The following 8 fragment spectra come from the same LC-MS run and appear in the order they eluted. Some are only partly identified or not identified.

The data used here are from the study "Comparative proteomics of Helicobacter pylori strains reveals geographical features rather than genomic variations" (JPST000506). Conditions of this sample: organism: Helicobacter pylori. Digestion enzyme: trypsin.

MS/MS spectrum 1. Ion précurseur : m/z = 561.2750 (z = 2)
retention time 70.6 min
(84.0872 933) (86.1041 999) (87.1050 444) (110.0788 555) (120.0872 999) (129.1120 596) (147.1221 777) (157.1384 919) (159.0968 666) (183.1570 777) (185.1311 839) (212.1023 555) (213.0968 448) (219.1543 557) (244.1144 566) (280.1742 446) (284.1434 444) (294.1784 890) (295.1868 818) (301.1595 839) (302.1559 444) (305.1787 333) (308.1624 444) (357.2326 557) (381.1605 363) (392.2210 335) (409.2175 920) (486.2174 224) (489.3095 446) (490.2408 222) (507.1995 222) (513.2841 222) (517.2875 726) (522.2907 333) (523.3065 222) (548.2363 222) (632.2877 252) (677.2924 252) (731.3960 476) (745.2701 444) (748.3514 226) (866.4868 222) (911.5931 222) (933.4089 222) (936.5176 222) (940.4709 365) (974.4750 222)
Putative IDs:
- FGWVDC[+57.0215]PIK [probable, 90%]
Monoisotopic mass: 1120.5376 Da; Matched intensity: 8%; Backbone bonds with an ion: 4 of 8; Protein: 1,4-dihydroxy-6-naphtoate synthase (mqnD, A0A2T6VFQ5); Protein positions: 21-29; Neutral mass: 1120.535 Da
Labelled peaks:
490.2408 b4+
517.2875 y4+
632.2877 y5+
731.3960 y6+
974.4750 y8+

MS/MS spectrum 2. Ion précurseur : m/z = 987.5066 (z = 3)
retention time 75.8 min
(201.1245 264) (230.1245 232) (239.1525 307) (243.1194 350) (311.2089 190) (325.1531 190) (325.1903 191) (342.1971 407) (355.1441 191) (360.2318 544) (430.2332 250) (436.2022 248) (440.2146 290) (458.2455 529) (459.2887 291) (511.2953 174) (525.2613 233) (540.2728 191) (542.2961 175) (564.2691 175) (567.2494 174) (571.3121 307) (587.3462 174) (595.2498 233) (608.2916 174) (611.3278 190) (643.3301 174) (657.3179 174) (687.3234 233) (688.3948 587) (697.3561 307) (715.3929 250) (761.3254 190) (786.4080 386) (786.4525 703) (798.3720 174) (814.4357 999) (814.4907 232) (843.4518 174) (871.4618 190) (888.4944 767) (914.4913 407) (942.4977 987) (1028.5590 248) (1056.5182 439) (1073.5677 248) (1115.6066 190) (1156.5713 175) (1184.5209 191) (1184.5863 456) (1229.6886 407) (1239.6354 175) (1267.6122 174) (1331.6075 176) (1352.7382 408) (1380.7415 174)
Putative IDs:
- VRSDLGSVQNQM[+15.9949]ISTVNNISITQVNVK [secure, 99%]
Monoisotopic mass: 2959.5397 Da; Matched intensity: 58%; Backbone bonds with an ion: 15 of 26; Protein: Flagellin A (flaA, P0A0S1); Protein positions: 437-463; Neutral mass: 2959.498 Da
Labelled peaks:
201.1245 IS internal
239.1525 b2-NH3+
325.1903 b3-H2O+
360.2318 y3+
430.2332 a4+
440.2146 b4-H2O+
458.2455 b4+
459.2887 y4+
571.3121 b5+
587.3462 y5+
611.3278 b6-NH3+
657.3179 b12-H2O++
688.3948 y6+
697.3561 b7-H2O+
715.3929 b7+
814.4357 b8+
871.4618 y8-NH3+
888.4944 y8+
914.4913 a9+
942.4977 b9+
1056.5182 b10+
1115.6066 y10+
1184.5863 b11+
1229.6886 y11+
1267.6122 b12-CH4SO+
1331.6075 b12+

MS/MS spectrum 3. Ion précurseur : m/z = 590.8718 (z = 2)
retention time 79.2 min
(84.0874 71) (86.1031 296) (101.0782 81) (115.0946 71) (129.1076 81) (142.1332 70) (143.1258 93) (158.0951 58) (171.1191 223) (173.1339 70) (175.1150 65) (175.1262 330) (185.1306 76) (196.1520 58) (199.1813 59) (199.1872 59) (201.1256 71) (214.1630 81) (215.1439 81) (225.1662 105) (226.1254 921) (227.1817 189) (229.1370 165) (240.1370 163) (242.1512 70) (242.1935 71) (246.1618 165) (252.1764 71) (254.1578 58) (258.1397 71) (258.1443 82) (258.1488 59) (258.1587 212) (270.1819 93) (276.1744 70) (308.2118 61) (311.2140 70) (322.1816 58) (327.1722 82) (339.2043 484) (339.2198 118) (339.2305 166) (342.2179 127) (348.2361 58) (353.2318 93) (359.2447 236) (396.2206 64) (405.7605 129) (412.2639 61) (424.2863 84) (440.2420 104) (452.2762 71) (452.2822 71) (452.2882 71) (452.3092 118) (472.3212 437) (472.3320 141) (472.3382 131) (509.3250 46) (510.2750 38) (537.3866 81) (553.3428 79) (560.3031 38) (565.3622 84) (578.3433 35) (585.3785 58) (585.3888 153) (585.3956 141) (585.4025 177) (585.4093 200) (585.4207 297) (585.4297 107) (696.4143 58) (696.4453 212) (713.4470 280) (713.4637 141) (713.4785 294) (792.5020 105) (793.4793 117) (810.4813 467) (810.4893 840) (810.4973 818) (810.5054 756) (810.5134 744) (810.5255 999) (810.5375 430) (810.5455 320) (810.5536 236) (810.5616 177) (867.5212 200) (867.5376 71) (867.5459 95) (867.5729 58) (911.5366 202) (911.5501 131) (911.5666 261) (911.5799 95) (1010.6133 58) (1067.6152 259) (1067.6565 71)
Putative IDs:
- LGVTPQIILAR [secure, 99%]
Monoisotopic mass: 1179.7339 Da; Matched intensity: 28%; Backbone bonds with an ion: 10 of 10; Protein: CTP synthase (pyrG, O25116); Protein positions: 202-212; Neutral mass: 1179.729 Da
Labelled peaks:
158.0951 y1-NH3+
171.1191 b2+
175.1150 y1+
229.1370 y2-NH3+
240.1370 GVT-H2O internal
242.1935 a3+
246.1618 y2+
252.1764 b3-H2O+
258.1443 GVT internal
270.1819 b3+
339.2043 PQI internal
342.2179 y3-NH3+
353.2318 b4-H2O+
359.2447 y3+
405.7605 y7++
452.2882 PQII internal
472.3212 y4+
565.3622 PQIIL internal
578.3433 b6-H2O+
585.4093 y5+
696.4453 y6-NH3+
713.4637 y6+
793.4793 y7-NH3+
810.5255 y7+
911.5666 y8+
1010.6133 y9+
1067.6565 y10+

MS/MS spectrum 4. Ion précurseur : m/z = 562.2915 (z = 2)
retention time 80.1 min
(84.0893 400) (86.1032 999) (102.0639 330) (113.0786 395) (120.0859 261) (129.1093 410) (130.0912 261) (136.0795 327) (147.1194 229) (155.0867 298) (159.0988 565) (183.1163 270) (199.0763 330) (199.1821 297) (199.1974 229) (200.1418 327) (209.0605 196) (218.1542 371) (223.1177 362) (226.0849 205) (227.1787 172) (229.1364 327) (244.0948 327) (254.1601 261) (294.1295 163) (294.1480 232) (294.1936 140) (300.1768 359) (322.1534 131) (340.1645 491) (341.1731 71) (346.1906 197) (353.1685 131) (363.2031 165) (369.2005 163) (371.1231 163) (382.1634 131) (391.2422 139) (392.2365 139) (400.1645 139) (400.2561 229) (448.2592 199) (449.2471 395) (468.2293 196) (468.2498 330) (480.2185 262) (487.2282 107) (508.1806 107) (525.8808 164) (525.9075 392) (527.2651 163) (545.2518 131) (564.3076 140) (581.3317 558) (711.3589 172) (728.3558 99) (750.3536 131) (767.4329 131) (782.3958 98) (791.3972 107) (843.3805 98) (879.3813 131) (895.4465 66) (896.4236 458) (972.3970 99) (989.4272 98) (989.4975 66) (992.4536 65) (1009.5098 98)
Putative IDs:
- ENLWLSYAK [probable, 90%]
Monoisotopic mass: 1122.5710 Da; Matched intensity: 24%; Backbone bonds with an ion: 6 of 8; Neutral mass: 1122.568 Da
Labelled peaks:
130.0912 y1-NH3+
136.0795 Imm-Y
147.1194 y1+
200.1418 y2-H2O+
218.1542 y2+
226.0849 b2-H2O+
244.0948 b2+
340.1645 b3-NH3+
341.1731 b3-NH3+ isotope
363.2031 y3-H2O+
468.2498 y4+
564.3076 y5-NH3+
581.3317 y5+
767.4329 y6+

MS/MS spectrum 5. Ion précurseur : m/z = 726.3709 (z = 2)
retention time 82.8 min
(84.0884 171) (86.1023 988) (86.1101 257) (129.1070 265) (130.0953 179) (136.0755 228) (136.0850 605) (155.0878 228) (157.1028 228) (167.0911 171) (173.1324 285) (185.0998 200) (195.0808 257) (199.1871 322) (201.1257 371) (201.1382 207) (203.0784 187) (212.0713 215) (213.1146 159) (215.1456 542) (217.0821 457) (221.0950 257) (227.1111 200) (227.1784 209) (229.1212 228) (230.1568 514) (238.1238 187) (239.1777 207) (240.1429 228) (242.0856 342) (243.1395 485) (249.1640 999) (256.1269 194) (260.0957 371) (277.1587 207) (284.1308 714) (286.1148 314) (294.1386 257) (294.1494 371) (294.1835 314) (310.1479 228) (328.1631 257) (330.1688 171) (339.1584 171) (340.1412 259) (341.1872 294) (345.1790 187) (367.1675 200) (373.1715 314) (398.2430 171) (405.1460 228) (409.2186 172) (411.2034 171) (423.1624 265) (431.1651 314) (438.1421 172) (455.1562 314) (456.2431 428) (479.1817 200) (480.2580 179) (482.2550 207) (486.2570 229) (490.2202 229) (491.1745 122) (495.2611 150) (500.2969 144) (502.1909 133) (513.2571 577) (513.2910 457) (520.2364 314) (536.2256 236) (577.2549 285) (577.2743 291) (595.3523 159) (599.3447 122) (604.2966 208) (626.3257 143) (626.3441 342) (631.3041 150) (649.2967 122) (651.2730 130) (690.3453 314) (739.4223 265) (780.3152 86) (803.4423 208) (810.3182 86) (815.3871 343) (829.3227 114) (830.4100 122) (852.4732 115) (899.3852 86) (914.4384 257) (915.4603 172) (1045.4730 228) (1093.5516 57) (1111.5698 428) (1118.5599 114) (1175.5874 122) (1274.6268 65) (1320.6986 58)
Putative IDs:
- LYGSDLILGPEM[+15.9949]K [probable, 90%]
Monoisotopic mass: 1450.7378 Da; Matched intensity: 21%; Backbone bonds with an ion: 8 of 12; Protein: Carbamoyl phosphate synthase large chain (carB, O25577); Protein positions: 915-927; Neutral mass: 1450.727 Da
Labelled peaks:
136.0755 Imm-Y
249.1640 a2+
277.1587 b2+
294.1494 y2+
456.2431 y4-CH4SO+
513.2571 y5-CH4SO+
520.2364 y4+
536.2256 b5+
577.2743 y5+
626.3441 y6-CH4SO+
631.3041 b6-H2O+
649.2967 b6+
690.3453 y6+
739.4223 y7-CH4SO+
803.4423 y7+
1118.5599 y10+
1175.5874 y11+
1320.6986 y12-H2O+

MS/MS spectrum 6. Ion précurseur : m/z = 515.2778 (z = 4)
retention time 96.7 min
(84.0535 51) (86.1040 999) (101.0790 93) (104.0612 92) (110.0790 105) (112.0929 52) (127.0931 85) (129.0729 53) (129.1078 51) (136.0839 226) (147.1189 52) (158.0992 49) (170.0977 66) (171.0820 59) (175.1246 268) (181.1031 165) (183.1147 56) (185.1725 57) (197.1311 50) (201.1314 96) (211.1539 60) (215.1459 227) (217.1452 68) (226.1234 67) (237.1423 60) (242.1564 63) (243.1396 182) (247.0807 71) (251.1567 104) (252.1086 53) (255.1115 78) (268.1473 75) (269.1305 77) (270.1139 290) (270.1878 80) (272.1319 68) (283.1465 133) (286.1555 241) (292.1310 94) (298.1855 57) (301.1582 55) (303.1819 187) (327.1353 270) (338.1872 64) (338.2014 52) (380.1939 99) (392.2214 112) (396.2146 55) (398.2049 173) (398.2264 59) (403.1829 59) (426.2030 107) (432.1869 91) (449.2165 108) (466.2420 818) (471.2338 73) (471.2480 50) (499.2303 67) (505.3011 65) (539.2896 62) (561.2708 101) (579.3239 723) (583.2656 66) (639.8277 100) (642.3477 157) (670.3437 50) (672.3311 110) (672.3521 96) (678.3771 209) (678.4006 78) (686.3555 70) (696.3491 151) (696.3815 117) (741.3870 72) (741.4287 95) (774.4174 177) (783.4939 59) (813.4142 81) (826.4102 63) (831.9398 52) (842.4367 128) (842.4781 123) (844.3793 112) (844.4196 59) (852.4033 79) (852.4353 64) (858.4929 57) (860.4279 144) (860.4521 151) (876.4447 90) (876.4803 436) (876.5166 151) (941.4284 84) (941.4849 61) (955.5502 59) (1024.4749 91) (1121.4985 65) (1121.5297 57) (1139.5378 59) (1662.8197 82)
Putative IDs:
- GALPGDGVLMRDPTVIYQR [secure, 99%]
Monoisotopic mass: 2057.0728 Da; Matched intensity: 37%; Backbone bonds with an ion: 12 of 18; Neutral mass: 2057.082 Da
Labelled peaks:
175.1246 y1+
242.1564 b3+
270.1139 PGD internal
286.1555 y2-NH3+
303.1819 y2+
327.1353 PGDG internal
396.2146 b5+
403.1829 MRD internal
426.2030 PGDGV internal
449.2165 y3-NH3+
466.2420 y3+
539.2896 PGDGVL internal
579.3239 y4+
583.2656 b12-NH3++
639.8277 y10++
678.4006 y5+
696.3815 y11++
774.4174 y13++
831.9398 y14++
858.4929 y7-H2O+
860.4521 y15++
876.4803 y7+
1662.8197 y14+

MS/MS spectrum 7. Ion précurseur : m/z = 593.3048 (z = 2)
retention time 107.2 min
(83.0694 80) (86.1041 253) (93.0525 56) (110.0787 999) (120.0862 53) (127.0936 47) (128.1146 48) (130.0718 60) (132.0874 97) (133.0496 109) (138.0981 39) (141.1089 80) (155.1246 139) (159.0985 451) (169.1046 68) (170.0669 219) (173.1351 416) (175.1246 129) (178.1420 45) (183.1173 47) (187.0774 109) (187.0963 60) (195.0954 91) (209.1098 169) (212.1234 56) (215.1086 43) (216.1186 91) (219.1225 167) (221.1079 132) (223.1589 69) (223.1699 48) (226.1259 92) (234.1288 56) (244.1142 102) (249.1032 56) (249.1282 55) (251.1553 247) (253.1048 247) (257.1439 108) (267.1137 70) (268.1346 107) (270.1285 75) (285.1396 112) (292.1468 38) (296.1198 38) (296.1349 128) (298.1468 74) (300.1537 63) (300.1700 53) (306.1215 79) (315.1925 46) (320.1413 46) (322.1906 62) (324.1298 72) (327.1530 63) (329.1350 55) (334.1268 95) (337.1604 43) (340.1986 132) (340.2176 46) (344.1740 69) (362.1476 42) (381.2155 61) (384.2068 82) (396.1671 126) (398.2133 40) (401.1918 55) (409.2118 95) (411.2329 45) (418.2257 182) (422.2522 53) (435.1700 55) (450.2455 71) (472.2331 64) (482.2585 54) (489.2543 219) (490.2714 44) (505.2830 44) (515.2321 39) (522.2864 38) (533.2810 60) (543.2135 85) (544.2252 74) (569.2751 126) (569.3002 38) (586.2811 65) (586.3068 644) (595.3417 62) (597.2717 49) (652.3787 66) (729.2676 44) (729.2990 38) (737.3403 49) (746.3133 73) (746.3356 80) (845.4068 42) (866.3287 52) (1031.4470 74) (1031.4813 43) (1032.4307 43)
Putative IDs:
- SIWM[+15.9949]LQAHLA [probable, 90%]
Monoisotopic mass: 1184.6012 Da; Matched intensity: 8%; Backbone bonds with an ion: 3 of 9; Protein: DNA protection during starvation protein (dps, P43313); Protein positions: 135-144; Neutral mass: 1184.595 Da
Labelled peaks:
173.1351 a2+
183.1173 b2-H2O+
322.1906 y3-H2O+
340.1986 y3+
411.2329 y4+
522.2864 y5-NH3+
652.3787 y6+

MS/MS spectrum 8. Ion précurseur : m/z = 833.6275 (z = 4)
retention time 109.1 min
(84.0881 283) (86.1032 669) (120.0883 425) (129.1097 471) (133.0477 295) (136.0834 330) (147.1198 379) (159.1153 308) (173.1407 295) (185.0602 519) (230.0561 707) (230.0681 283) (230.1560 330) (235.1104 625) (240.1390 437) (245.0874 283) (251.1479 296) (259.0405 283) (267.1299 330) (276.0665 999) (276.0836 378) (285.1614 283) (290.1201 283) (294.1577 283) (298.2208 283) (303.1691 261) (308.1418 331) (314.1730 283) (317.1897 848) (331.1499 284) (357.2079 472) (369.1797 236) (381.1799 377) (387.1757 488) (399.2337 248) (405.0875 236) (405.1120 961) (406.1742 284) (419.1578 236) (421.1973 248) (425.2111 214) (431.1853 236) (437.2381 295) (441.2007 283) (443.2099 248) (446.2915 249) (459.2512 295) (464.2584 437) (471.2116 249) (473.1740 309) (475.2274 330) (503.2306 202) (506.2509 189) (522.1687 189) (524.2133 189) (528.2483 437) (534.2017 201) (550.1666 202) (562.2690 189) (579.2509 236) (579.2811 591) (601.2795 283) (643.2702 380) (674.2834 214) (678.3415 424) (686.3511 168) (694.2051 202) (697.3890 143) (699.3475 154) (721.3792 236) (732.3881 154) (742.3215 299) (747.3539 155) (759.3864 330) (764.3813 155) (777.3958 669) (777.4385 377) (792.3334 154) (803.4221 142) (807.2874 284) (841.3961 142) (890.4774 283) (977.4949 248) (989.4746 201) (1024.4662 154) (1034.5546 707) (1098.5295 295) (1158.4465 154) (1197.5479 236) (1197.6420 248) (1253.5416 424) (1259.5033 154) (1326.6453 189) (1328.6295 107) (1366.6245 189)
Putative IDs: unidentified
Neutral mass: 3330.481 Da